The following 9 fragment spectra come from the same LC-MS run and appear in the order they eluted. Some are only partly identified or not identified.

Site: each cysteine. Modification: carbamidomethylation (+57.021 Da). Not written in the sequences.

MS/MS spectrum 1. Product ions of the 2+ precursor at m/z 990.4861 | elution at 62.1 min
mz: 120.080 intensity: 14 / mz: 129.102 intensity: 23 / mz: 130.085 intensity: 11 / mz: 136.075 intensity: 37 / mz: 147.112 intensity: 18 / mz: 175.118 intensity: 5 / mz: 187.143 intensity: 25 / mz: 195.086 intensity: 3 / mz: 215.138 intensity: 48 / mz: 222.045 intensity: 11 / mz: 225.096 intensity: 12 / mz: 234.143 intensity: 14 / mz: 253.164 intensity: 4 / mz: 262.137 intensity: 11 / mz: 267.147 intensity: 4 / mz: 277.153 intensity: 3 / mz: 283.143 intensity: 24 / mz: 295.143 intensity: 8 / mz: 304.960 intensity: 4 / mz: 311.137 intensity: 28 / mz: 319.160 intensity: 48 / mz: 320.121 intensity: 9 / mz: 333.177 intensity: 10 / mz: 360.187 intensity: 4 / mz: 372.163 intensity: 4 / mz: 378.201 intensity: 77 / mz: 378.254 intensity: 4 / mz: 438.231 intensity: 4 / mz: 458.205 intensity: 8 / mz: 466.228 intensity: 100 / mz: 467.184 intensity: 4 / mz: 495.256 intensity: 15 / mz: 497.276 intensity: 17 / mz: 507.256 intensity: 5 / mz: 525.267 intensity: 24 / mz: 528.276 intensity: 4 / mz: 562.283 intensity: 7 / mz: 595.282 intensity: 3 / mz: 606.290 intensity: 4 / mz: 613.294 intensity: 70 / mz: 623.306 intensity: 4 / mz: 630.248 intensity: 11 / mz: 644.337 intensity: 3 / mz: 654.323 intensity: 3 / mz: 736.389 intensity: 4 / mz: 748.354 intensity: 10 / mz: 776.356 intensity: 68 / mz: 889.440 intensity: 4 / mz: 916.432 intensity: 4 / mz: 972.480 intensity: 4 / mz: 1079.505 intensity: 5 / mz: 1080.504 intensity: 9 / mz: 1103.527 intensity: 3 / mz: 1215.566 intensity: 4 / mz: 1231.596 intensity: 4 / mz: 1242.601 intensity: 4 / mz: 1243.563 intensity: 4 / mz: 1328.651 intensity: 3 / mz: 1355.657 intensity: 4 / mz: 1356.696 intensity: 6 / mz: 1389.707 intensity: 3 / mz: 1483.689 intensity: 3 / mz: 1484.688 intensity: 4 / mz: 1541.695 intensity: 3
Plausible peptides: {"LREEGYPAYYLQGGFSK at M+2": "98%"}
Order not fixed by the main ion series: L1-E4, G5-Y6, P7-Y9, G14-F15
Annotated peaks:
* 120.080 = imm F
* 129.102 = y1-H2O
* 130.085 = y1-NH3
* 136.075 = imm Y
* 147.112 = y1
* 234.143 = y2
* 253.164 = b2-NH3
* 438.231 = y4
* 495.256 = y5
* 528.276 = b4
* 606.290 = y6-NH3
* 623.306 = y6
* 736.389 = y7
* 748.354 = b6
* 916.432 = b16(2+)
* 1079.505 = b9
* 1080.504 = b9 isotope
* 1355.657 = b11
* 1483.689 = b12
* 1484.688 = b12 isotope

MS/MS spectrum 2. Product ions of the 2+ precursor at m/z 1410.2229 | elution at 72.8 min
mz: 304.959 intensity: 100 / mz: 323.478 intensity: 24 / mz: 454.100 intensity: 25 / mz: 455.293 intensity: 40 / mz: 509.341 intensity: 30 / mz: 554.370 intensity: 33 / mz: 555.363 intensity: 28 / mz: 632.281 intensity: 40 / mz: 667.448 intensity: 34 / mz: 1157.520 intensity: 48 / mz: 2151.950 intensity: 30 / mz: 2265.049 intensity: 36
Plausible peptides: {"KNVLVIGTTGSQTTFLPEGELPECAR at M+2": "60%", "other": "40%"}
Annotated peaks:
* 455.293 = b4
* 554.370 = b5
* 632.281 = y5
* 667.448 = b6
* 1157.520 = y10

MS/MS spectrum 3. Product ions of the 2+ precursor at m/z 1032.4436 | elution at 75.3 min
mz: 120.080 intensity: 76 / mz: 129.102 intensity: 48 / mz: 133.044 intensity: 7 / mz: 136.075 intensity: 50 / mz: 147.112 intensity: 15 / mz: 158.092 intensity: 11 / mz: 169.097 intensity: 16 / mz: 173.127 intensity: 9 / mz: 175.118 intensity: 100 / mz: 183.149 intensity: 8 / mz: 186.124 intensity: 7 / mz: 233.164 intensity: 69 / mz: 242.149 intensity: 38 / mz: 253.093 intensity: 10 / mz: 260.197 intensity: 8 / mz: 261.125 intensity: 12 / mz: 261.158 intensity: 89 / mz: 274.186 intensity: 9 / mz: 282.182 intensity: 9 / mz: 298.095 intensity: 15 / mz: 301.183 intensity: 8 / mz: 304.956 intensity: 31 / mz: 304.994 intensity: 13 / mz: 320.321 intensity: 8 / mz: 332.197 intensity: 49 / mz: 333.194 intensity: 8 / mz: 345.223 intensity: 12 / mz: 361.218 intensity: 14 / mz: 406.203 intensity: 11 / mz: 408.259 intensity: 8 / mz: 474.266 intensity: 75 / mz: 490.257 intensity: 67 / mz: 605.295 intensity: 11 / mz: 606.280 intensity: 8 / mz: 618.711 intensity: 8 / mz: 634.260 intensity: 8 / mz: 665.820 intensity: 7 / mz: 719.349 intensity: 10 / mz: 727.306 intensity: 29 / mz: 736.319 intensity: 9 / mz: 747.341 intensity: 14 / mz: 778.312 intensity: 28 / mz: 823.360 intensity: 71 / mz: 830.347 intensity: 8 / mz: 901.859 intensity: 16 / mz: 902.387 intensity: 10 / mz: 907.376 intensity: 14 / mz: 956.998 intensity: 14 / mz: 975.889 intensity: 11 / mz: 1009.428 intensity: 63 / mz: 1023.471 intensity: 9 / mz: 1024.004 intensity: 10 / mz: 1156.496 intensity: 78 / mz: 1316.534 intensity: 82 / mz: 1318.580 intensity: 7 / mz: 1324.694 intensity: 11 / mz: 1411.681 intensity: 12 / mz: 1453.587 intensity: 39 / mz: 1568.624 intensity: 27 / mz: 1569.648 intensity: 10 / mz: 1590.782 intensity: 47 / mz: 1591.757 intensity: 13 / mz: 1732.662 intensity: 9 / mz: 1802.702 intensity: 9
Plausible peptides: {"IFAYDHCFWSMDESVR at M+1": "99%"}
Order not fixed by the main ion series: I1-F2
Annotated peaks:
* 120.080 = imm F
* 133.044 = imm C(cam)
* 136.075 = imm Y
* 158.092 = y1-NH3
* 175.118 = y1
* 233.164 = a2
* 253.093 = DH internal
* 261.158 = b2
* 274.186 = y2
* 298.095 = HC internal
* 332.197 = b3
* 361.218 = y3
* 490.257 = y4
* 605.295 = y5
* 719.349 = a6
* 727.306 = y11(2+)
* 736.319 = y6
* 747.341 = b6
* 778.312 = b12-H2O(2+)
* 823.360 = y7
* 901.859 = y14(2+)
* 907.376 = b7
* 1009.428 = y8
* 1156.496 = y9
* 1316.534 = y10
* 1453.587 = y11
* 1568.624 = y12
* 1802.702 = y14

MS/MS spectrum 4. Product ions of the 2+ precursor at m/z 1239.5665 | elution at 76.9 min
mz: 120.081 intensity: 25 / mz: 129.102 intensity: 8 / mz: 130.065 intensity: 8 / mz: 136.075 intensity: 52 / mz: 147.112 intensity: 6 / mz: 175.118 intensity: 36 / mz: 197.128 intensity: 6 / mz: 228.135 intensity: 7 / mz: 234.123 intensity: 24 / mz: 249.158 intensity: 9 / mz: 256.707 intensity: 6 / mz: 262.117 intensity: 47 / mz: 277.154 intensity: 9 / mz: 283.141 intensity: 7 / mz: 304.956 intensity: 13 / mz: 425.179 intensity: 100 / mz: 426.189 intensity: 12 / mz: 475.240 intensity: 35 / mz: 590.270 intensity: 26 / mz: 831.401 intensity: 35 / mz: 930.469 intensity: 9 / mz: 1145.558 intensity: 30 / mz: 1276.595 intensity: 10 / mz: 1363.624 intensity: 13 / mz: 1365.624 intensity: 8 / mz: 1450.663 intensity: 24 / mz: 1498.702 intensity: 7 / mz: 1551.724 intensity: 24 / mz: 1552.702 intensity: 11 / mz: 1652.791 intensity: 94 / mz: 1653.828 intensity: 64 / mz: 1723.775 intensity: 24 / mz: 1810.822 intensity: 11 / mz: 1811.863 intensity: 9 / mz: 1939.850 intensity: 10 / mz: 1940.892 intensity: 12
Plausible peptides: {"NFYIESATTSSMSQVQIDNWR at M+1": "99%"}
Order not fixed by the main ion series: N1-F2, S13-Q14, Q16-I17, N19-W20
Annotated peaks:
* 120.081 = imm F
* 136.075 = imm Y
* 175.118 = y1
* 228.135 = QV internal
* 234.123 = a2
* 249.158 = YI-CO internal
* 262.117 = b2
* 277.154 = YI internal
* 425.179 = b3
* 475.240 = y3
* 590.270 = y4
* 831.401 = y6
* 930.469 = y7
* 1145.558 = y9
* 1276.595 = y10
* 1363.624 = y11
* 1450.663 = y12
* 1551.724 = y13
* 1652.791 = y14
* 1723.775 = y15
* 1810.822 = y16
* 1939.850 = y17

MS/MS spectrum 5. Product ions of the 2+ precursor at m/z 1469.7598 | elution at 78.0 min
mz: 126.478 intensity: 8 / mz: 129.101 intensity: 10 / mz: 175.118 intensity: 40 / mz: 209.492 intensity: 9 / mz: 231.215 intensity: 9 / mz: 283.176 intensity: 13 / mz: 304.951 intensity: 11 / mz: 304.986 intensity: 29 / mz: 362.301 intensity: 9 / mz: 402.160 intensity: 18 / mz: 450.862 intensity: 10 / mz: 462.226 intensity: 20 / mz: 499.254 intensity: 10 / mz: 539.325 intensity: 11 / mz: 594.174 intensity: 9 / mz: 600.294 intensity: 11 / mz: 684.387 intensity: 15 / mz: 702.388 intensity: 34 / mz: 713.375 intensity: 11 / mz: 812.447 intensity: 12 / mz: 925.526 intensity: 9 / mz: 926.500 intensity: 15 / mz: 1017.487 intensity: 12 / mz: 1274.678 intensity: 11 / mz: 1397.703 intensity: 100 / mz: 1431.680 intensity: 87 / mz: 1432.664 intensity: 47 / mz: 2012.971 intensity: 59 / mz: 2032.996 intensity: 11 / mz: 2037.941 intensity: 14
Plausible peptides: {"VITLEQQLPVSANLPPGYLNVNDAESR at M+1": "90%"}
Order not fixed by the main ion series: V1-Q6, P9-L14, P15-Y18, L19-D23, A24-S26
Annotated peaks:
* 175.118 = y1
* 462.226 = y4
* 684.387 = b6
* 812.447 = b7
* 925.526 = b8
* 1017.487 = y9
* 1431.680 = y13
* 2012.971 = y19

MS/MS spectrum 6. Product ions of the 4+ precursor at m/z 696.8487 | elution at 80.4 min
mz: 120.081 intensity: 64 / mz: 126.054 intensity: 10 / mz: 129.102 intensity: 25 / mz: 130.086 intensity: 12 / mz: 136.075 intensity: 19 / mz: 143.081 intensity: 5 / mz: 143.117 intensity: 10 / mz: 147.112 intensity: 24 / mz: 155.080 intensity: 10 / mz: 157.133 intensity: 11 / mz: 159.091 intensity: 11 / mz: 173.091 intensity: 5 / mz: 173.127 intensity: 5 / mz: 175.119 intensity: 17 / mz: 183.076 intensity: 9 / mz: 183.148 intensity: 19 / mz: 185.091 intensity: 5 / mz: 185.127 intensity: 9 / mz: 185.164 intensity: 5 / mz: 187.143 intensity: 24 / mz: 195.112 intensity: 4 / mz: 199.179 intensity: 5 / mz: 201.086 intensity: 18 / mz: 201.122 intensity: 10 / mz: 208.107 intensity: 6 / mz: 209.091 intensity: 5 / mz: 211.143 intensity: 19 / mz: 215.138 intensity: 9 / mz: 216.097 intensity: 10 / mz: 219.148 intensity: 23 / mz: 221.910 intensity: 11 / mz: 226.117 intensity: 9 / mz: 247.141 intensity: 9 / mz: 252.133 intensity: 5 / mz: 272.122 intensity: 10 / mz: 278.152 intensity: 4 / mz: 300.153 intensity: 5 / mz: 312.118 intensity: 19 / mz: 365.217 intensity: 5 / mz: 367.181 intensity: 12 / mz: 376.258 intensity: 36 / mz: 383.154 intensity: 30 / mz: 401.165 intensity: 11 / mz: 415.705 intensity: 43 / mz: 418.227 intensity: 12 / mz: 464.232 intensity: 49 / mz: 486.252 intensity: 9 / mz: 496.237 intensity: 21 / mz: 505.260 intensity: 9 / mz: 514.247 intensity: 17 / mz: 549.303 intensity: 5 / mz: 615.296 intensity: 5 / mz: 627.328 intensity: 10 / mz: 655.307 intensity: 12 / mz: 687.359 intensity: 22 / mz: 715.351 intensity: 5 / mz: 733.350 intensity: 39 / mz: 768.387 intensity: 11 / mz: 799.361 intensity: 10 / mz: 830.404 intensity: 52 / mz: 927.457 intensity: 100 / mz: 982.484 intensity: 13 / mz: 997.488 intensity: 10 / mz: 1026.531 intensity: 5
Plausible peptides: {"EAEALLQSMGLTTDSPIVPPPMSPSSK at M+1": "90%"}
Order not fixed by the main ion series: E1-A2, E3-A4, Q7-I17, P21-M22, P24-S26
Annotated peaks:
* 129.102 = y1-H2O
* 130.086 = y1-NH3
* 147.112 = y1
* 157.133 = AL-CO internal
* 173.091 = a2
* 183.076 = b2-H2O
* 183.148 = PI-CO internal
* 185.091 = SP internal
* 185.127 = AL internal
* 187.143 = LT-CO internal
* 195.112 = PP internal
* 201.086 = b2
* 211.143 = PI internal
* 215.138 = LT internal
* 216.097 = QS internal
* 272.122 = AEA internal
* 312.118 = b3-H2O
* 367.181 = y7(2+)
* 383.154 = b4-H2O
* 401.165 = b4
* 415.705 = y8(2+)
* 418.227 = y4
* 464.232 = y9(2+)
* 486.252 = a5
* 496.237 = b5-H2O
* 505.260 = y5
* 514.247 = b5
* 627.328 = b6
* 733.350 = y7
* 830.404 = y8
* 927.457 = y9
* 1026.531 = y10

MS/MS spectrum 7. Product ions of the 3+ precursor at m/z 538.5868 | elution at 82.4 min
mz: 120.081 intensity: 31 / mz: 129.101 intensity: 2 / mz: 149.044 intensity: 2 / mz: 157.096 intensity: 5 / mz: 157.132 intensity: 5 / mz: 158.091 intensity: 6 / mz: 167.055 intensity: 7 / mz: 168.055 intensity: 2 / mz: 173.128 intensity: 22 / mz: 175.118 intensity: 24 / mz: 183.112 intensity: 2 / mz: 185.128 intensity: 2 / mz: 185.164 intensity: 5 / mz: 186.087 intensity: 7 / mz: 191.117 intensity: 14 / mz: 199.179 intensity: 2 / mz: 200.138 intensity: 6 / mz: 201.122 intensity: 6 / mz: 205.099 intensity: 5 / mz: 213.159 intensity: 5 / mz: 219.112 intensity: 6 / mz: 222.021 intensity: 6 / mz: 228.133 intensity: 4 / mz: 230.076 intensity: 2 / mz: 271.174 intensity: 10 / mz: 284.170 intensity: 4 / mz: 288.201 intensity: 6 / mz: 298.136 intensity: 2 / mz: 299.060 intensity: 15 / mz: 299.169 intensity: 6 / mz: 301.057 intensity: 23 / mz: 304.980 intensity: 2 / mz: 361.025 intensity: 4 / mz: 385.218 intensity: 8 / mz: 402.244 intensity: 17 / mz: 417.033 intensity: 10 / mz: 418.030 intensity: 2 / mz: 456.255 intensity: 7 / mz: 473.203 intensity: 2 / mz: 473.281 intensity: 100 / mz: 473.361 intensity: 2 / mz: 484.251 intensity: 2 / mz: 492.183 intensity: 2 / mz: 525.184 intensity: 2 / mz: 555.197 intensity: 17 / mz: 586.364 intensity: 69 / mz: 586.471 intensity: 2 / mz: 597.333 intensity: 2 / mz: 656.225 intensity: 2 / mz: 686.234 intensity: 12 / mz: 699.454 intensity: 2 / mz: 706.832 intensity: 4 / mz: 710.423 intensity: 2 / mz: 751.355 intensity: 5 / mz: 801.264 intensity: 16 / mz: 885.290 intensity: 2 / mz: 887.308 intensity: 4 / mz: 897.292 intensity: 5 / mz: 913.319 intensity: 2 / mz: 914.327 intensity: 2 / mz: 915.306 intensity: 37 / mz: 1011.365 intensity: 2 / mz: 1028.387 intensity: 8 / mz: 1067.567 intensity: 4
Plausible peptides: {"SLNSEMDNILANLR + an aluminium ion in place of three protons (+23.958 Da) (site open)": "90%"}
Annotated peaks:
* 157.132 = LA-CO internal
* 158.091 = y1-NH3
* 173.128 = a2
* 175.118 = y1
* 183.112 = b2-H2O
* 185.128 = LA internal
* 186.087 = AN internal
* 200.138 = LN-CO internal
* 201.122 = b2
* 228.133 = LN internal
* 230.076 = DN internal
* 271.174 = y2-NH3
* 288.201 = y2
* 298.136 = b3-NH3
* 299.169 = LAN internal
* 385.218 = y3-NH3
* 402.244 = y3
* 456.255 = y4-NH3
* 473.281 = y4
* 555.197 = b5
* 586.364 = y5
* 686.234 = b6
* 699.454 = y6
* 801.264 = b7
* 887.308 = a8
* 897.292 = b8-H2O
* 915.306 = b8
* 1011.365 = b9-NH3
* 1028.387 = b9

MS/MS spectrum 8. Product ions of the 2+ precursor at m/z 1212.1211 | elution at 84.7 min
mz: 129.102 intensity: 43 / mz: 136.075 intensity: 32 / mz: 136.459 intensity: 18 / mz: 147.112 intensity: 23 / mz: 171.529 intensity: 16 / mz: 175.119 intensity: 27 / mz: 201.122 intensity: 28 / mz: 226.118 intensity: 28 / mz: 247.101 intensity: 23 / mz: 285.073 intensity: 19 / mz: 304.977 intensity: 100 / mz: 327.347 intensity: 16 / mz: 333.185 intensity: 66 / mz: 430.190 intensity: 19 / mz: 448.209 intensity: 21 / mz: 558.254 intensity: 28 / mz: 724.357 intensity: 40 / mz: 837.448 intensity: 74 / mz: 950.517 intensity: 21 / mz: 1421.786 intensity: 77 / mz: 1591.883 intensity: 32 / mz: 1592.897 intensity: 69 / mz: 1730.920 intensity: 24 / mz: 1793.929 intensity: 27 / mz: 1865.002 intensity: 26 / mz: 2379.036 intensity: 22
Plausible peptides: {"ADKDQASDGLSSALLILYLDSAR at M+1": "99%"}
Order not fixed by the main ion series: A1-D4, S7-D8, G9-L10, S11-L15, Y18-L19, S21-A22
Annotated peaks:
* 136.075 = imm Y
* 175.119 = y1
* 201.122 = LS internal
* 333.185 = y3
* 430.190 = b4
* 448.209 = y4
* 558.254 = b5
* 724.357 = y6
* 837.448 = y7
* 950.517 = y8
* 1421.786 = y13
* 1591.883 = y15
* 1592.897 = y15 isotope
* 1793.929 = y17
* 1865.002 = y18

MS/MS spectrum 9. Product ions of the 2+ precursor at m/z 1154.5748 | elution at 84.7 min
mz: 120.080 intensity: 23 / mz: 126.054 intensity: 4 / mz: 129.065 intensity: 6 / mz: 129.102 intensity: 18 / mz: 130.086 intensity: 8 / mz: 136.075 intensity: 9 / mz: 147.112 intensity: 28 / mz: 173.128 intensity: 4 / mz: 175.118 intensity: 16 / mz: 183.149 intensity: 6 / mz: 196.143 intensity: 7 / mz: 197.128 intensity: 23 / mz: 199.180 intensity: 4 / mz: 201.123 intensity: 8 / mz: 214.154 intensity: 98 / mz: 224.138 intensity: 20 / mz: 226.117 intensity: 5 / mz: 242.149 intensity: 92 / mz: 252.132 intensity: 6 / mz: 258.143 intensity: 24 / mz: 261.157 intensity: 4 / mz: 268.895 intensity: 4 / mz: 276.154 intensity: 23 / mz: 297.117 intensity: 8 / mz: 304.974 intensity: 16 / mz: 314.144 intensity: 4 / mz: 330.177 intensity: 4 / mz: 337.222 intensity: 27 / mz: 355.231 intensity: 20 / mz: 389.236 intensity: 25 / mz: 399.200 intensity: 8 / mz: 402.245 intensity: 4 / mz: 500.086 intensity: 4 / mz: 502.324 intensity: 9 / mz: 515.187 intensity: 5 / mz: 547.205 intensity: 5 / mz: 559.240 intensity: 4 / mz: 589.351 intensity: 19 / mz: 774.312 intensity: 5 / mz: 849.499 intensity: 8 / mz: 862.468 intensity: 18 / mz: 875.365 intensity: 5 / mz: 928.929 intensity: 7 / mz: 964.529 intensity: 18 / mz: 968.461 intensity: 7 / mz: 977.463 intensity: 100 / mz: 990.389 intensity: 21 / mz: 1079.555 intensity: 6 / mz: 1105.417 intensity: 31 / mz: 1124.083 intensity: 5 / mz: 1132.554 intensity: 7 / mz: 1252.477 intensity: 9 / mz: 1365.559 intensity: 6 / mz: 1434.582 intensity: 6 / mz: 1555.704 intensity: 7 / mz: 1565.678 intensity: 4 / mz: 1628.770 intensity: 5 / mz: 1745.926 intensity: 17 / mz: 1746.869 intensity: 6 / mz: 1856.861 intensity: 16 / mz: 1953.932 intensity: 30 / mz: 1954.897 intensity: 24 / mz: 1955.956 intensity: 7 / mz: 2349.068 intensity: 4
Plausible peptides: {"QIIPPGFCTNTN[+0.9840]DFLSLLEK": "98%"}
Order not fixed by the main ion series: Q1-I2, P5-F7, C8-T11, F14-L15
Annotated peaks:
* 120.080 = imm F
* 129.102 = y1-H2O
* 130.086 = y1-NH3
* 147.112 = y1
* 173.128 = LS-CO internal
* 201.123 = LS internal
* 214.154 = a2
* 224.138 = b2-H2O
* 242.149 = b2
* 252.132 = PPG internal
* 258.143 = y2-H2O
* 261.157 = FL internal
* 276.154 = y2
* 337.222 = b3-H2O
* 355.231 = b3
* 389.236 = y3
* 399.200 = PPGF internal
* 502.324 = y4
* 589.351 = y5
* 849.499 = y7
* 928.929 = y16(2+)
* 964.529 = y8
* 968.461 = y17-H2O(2+)
* 977.463 = y17(2+)
* 1079.555 = y9
* 1555.704 = y13
* 1856.861 = y16
* 1953.932 = y17

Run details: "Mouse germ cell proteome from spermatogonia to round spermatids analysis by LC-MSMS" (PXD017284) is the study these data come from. Sample organism: Mus musculus. The sample: material: male germ cells; fraction: fraction 3. The peptides come from proteins digested with trypsin. The measurements used Q Exactive HF as the mass spectrometer and HCD for fragmentation.